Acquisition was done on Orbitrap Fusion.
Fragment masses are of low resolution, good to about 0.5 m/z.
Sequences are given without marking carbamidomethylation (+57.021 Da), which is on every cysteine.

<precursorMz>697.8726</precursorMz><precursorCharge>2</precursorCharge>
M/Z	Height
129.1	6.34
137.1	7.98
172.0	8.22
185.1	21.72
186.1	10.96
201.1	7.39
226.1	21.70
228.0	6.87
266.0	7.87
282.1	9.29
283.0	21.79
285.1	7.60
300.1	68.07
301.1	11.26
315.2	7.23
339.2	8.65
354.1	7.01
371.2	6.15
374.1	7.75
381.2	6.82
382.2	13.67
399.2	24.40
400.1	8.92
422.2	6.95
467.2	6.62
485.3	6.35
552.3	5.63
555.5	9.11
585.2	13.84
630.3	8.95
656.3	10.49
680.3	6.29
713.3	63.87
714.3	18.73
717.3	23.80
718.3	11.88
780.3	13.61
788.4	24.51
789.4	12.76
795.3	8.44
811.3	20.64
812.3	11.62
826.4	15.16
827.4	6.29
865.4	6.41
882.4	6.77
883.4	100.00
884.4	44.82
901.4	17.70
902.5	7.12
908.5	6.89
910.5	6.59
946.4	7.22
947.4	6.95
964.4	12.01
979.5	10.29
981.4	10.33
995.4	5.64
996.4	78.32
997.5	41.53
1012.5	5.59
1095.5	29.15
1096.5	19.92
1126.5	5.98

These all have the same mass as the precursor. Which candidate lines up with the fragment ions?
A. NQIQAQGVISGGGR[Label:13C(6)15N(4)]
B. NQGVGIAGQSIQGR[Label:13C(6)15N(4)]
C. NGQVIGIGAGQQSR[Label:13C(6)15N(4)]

C, peptide NGQVIGIGAGQQSR[Label:13C(6)15N(4)]. The number of matched b and y ions is 3 for A, 6 for B and 13 for C.

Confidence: confident
Identified fragments: 172.0 b2, 185.1 y1, 282.1 b3-H2O, 283.0 b3-NH3, 300.1 b3, 371.2 a4, 381.2 b4-H2O, 382.2 b4-NH3 or y3-H2O, 399.2 b4, 400.1 y3, 552.3 b6-NH3, 585.2 y5, 656.3 y6, 713.3 y7, 714.3 y7 isotope, 826.4 y8, 827.4 y8 isotope, 865.4 y9-H2O, 883.4 y9, 884.4 y9 isotope, 979.5 y10-NH3, 995.4 b11, 996.4 y10, 997.5 y10 isotope, 1095.5 y11 or a12